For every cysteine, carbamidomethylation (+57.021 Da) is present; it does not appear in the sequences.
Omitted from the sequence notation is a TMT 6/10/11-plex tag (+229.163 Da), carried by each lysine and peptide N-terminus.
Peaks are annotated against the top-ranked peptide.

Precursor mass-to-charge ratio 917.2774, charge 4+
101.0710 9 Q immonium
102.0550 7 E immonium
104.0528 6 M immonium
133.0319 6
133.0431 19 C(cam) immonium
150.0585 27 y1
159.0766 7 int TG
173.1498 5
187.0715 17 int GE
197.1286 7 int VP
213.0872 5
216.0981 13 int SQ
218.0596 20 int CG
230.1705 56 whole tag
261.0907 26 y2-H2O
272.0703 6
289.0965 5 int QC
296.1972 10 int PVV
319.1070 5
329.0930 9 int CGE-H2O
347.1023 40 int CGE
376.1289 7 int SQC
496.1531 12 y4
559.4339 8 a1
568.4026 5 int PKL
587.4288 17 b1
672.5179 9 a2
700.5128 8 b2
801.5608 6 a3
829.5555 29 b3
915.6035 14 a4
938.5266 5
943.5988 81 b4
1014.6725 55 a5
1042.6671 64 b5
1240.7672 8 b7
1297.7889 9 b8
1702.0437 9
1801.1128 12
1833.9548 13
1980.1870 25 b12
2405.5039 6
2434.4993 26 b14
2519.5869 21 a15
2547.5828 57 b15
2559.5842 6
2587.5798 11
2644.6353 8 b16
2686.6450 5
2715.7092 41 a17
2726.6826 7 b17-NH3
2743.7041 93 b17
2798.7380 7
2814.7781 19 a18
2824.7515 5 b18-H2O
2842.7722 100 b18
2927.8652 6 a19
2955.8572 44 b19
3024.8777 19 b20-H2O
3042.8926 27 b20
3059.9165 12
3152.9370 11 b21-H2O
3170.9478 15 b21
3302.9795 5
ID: KIENVPTGPNNKPKLPVVISQCGEM
ID confidence: 99%
Other possibilities: nothing close
Mods: only the fixed ones
Chemical formula: C151[13C]16H281N37[15N]4O45S2
Precursor mass error: -0.4 ppm
Matched intensity: 91%
Bond coverage: 17 of 24
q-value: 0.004
Source protein: Peptidyl-prolyl cis-trans isomerase H (PPIH, O43447)
Residues: 153-177
Observed mass: 3665.080 Da
Order taken from the database: P6-T7, P9-K12, P13-K14, C22-E24

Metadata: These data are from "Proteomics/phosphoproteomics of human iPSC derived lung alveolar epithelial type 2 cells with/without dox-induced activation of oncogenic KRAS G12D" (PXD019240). In terms of species, the sample is from Homo sapiens. Experimental condition: strain: iPSC line with NKX2-1 GFP and SFTPC tdTomato reporters; material: iPSC-derived alveolar epithelial type 2 cells; genotype: doxycycline-inducible KRAS G12D in AAVS1; extract: whole proteome; tmt mix: doxycycline vs vehicle. Cleaved with trypsin. Spectra were acquired on Q Exactive HF-X. The software merged each recognised isotope cluster into one peak at charge 1.